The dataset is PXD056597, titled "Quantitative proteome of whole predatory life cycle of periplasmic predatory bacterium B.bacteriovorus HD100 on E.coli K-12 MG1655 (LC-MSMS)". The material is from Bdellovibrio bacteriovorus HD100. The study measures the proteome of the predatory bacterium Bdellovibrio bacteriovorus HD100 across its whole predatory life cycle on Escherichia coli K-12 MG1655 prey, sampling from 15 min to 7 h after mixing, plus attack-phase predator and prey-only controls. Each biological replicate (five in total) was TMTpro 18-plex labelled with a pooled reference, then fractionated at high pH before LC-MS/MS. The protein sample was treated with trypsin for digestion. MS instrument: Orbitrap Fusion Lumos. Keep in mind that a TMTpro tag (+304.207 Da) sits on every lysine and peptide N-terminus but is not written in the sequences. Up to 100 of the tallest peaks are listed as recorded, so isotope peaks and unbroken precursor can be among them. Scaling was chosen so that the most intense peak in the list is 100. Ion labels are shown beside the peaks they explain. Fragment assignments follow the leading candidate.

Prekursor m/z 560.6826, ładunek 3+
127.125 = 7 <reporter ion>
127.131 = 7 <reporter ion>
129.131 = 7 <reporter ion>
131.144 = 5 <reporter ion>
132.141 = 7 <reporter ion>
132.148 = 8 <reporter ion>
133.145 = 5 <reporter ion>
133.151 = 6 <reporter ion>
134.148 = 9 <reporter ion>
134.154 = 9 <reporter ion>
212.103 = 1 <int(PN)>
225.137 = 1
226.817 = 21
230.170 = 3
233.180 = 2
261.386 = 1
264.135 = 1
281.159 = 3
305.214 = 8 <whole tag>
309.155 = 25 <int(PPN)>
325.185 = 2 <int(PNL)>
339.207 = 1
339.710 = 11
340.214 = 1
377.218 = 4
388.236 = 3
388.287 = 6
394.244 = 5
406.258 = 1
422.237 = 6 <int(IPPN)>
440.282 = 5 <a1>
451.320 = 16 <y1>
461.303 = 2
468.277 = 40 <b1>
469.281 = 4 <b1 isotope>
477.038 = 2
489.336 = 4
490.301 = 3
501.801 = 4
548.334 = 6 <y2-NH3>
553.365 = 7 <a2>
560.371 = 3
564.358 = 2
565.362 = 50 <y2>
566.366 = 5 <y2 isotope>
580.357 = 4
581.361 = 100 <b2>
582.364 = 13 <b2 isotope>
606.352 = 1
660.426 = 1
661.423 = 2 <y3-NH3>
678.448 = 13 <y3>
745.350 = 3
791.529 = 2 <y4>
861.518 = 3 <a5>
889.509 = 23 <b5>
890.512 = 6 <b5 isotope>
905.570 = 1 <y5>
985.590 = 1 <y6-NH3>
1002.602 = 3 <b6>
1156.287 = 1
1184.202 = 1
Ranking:
1. YIPPNLLNK (confidence 99%)
Modifications: only the fixed ones
Elemental formula: C67[13C]14H132N14[15N]4O19
Theoretical neutral mass: 1679.0267 Da
Bonds covered: 7 of 8
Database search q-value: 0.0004
Protein: TIGR03545 family protein (Bd2946, Q6MJ40)